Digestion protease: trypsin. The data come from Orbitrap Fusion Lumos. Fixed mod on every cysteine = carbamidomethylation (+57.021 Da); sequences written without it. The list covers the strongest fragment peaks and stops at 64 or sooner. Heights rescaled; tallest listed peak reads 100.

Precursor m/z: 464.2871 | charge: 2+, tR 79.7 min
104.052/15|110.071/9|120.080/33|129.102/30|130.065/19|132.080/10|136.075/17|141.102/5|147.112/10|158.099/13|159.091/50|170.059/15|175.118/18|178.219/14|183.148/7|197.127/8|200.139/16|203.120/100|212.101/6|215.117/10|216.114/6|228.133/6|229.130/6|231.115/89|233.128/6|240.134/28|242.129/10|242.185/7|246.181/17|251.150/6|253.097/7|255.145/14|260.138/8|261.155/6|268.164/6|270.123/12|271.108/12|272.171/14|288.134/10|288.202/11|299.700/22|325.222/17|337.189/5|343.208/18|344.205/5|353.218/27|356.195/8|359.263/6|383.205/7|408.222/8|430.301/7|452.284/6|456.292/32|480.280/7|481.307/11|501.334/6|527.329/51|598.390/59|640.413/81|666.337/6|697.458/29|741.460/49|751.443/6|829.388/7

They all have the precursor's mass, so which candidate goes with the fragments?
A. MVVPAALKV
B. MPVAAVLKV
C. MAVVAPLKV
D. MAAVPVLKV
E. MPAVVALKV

Chosen: A (MVVPAALKV). Count the b and y ions that match: 8 for A, 2 for B, 2 for C, 2 for D and 3 for E.

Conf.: confident
Peak identities: 203.120 (a2+) | 231.115 (b2+) | 598.390 (y6+) | 697.458 (y7+) | 240.134 (int PAA) | 353.218 (int PAAL) | 299.700 (y6++) | 246.181 (y2+) | 104.052 (imm. M) | 430.301 (y4+) | 359.263 (y3+) | 501.334 (y5+) | 268.164 (int VPA)